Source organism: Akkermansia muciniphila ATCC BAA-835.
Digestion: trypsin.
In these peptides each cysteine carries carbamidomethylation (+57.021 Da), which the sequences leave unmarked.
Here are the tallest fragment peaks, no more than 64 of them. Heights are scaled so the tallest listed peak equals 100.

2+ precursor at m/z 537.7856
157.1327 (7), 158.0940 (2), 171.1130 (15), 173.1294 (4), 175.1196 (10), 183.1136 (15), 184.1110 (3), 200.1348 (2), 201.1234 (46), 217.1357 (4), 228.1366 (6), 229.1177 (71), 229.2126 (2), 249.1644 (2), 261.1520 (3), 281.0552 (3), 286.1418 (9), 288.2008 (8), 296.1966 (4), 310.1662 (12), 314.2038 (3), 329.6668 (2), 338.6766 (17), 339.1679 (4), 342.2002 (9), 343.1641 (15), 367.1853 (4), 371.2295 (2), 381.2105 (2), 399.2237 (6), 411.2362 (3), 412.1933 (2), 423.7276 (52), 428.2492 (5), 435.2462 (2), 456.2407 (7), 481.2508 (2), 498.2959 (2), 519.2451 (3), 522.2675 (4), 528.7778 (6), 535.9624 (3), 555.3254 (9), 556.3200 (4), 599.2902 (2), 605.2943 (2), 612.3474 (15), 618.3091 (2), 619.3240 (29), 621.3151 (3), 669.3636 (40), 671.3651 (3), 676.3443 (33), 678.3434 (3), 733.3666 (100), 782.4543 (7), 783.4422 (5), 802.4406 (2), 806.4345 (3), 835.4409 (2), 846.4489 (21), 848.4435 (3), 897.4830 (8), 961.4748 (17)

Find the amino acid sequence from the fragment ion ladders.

Neutral mass 1073.557 Da (precursor m/z 537.7856, 2+).

y ions read from the C-terminal end; the starting point is water plus a proton (19.018):
y1 175.1196: +156.1018 = R
y2 288.2008: +113.0812 = L/I
y3 435.2462: +147.0454 = M(+15.99)
y4 522.2675: +87.0213 = S
y5 619.3240: +97.0565 = P
y6 676.3443: +57.0203 = G
y7 733.3666: +57.0223 = G
y8 846.4489: +113.0823 = L/I
y9 961.4748: +115.0259 = D
From the final y ion to the full peptide (MH+): 113.09 = L/I

b ladder from the N-terminus, baseline proton = 1.007:
b2 229.1177: +228.1104 = a gap (could be D + L/I, or E + V, or M + P, in either order)
b3 342.2002: +113.0825 = L/I
b4 399.2237: +57.0235 = G
b5 456.2407: +57.0170 = G

The spectrum matches IDIGGPSM(ox)LR, whose calculated mass is 1073.554 Da. These steps cannot tell L from I.

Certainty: 0.99
Identified fragments:
y1-NH3+ 158.0940
int. IG 171.1130
y1+ 175.1196
a2+ 201.1234
b2+ 229.1177
int. DIG 286.1418
y2+ 288.2008
y5++ 310.1662
a3+ 314.2038
y6-H2O++ 329.6668
y6++ 338.6766
b3+ 342.2002
y7++ 367.1853
a4+ 371.2295
b4-H2O+ 381.2105
b4+ 399.2237
y8++ 423.7276
a5+ 428.2492
y3+ 435.2462
b5+ 456.2407
y9++ 481.2508
y4+ 522.2675
p-H2O++ 528.7778
y5-CH4SO+ 555.3254
y6-CH4SO+ 612.3474
y5+ 619.3240
y7-CH4SO+ 669.3636
y6+ 676.3443
y7+ 733.3666
y8-CH4SO+ 782.4543
y8+ 846.4489
y9-CH4SO+ 897.4830
y9+ 961.4748